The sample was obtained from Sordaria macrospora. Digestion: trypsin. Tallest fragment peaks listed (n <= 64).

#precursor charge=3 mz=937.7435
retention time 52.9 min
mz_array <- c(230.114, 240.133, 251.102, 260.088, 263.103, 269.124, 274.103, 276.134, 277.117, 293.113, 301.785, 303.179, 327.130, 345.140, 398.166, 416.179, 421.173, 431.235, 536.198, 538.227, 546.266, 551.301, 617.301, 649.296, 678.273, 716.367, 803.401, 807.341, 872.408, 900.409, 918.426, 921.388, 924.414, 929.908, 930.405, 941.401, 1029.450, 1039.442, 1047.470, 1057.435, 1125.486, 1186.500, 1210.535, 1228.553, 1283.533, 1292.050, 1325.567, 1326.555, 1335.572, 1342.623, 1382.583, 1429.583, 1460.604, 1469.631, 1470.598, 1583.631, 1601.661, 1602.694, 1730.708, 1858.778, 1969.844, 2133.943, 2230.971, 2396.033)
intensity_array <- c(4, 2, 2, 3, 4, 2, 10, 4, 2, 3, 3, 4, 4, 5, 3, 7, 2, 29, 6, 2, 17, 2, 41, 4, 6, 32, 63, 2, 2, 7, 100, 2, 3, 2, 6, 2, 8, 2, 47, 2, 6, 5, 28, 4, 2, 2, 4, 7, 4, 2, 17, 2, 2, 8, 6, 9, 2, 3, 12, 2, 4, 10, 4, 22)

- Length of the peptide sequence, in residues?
  A total of 25 residues.

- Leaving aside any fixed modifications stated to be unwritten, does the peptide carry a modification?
  Yes, the peptide is modified: deamidation on N18.

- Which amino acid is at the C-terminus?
  R = arginine.

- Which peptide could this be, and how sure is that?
  AASGEFDFQKFNSGDYEN(+0.98)SVADQQR 99%

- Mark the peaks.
    918.426 y8
  803.401 y7
  1047.470 y9
  617.301 y5
  716.367 y6
  431.235 y3
  1210.535 y10
  2396.033 y20
  1382.583 y12
  546.266 y4
  1730.708 y15
  274.103 int. SGE
  2133.943 y18
  1583.631 y14
  1469.631 y13
  1029.450 y9-18
  416.179 b5
  1326.555 y23-17^2+
  900.409 y8-18
  678.273 b7
  345.140 int. ASGE
  1228.553 b11
  230.114 b3
  2230.971 y19-18
  1325.567 y11
  303.179 y2
  276.134 int. FQ
  263.103 int. FD
  1969.844 y17-17
  398.166 b5-18
  260.088 int. SGD
  293.113 int. YE
  1342.623 b12
  1601.661 b15
  807.341 b8-18
  1039.442 b19-18^2+
  277.117 int. EF
  421.173 int. SGEF
  929.908 y16^2+
  551.301 int. FQKF
  921.388 y16-17^2+
  269.124 b4-18
  538.227 int. FDFQ

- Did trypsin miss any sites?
  1 in total, after K10.

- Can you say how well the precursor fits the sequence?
  Calculated m/z 937.7425 implies an error of +1.1 ppm.

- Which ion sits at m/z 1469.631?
  m/z 1469.631 is y13: the last 13 residues (SGDYENSVADQQR), charge 1+.